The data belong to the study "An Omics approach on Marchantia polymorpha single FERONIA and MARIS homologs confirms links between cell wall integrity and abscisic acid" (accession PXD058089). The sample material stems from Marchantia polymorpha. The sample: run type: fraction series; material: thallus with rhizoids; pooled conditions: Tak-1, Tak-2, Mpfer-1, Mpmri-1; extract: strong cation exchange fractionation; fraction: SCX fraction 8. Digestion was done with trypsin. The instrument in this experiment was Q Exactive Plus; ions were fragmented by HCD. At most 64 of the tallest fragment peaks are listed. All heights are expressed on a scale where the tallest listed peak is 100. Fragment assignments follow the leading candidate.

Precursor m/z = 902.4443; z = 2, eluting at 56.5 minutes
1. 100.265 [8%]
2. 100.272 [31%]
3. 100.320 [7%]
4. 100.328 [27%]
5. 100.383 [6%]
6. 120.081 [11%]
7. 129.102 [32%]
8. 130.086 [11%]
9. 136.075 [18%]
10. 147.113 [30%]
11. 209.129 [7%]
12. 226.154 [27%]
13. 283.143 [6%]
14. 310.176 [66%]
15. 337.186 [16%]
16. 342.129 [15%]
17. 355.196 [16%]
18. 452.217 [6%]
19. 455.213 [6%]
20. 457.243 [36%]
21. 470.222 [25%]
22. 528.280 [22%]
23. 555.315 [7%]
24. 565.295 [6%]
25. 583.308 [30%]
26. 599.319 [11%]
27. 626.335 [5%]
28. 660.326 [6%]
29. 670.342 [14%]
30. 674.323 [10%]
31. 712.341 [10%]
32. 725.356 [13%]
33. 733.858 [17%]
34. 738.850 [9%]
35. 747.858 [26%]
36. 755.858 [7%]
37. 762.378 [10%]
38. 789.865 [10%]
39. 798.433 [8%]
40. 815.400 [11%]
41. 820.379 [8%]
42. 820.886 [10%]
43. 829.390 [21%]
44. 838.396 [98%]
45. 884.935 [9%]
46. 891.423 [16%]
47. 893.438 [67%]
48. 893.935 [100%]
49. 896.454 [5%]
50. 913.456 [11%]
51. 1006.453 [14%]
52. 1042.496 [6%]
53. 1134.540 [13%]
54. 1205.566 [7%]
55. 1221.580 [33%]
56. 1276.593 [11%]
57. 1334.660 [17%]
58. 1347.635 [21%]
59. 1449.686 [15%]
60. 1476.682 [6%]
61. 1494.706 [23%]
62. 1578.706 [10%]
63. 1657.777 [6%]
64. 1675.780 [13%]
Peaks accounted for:
- y1, 147.11
- y2, 310.18
- y3, 457.24
- y4, 528.28
- y5, 599.32
- y6, 762.38
- y7, 891.42
- y8, 1006.45
- y9, 1134.54
- y10, 1221.58
- y11, 1334.66
- y12, 1449.69
- y12++, 725.36
- y13++, 789.87
- y14, 1675.78
- y14++, 838.40
- b2, 226.15
- b3, 355.20
- b4, 470.22
- b5, 583.31
- b6, 670.34
- b7, 798.43
- b8, 913.46
- b9, 1042.50
- b10, 1205.57
- b11, 1276.59
- b12, 1347.64
- b12++, 674.32
- b13, 1494.71
- b13++, 747.86
- b14, 1657.78
- b14++, 829.39
- y1-H2O, 129.10
- y1-NH3, 130.09
- b2-NH3, 209.13
- b3-H2O, 337.19
- b4-H2O, 452.22
- b5-H2O, 565.30
- b13-H2O, 1476.68
- b13-H2O++, 738.85
- b14-H2O++, 820.38
- a5, 555.32
- precursor-H2O++, 893.44
- precursor-NH3++, 893.94
- internal-PED, 342.13
- internal-PEDI, 455.21
- imm(F), 120.08
- imm(Y), 136.08
- b14-H2O++ 13C, 820.89
Proposed peptides:
1. KPEDISKDEYAAFYK - 99%
Modified residues: none | Formula: C83H122N18O27 | Precursor error: +0.8 ppm | Intensity explained: 86% | Backbone bonds with an ion: 14 of 14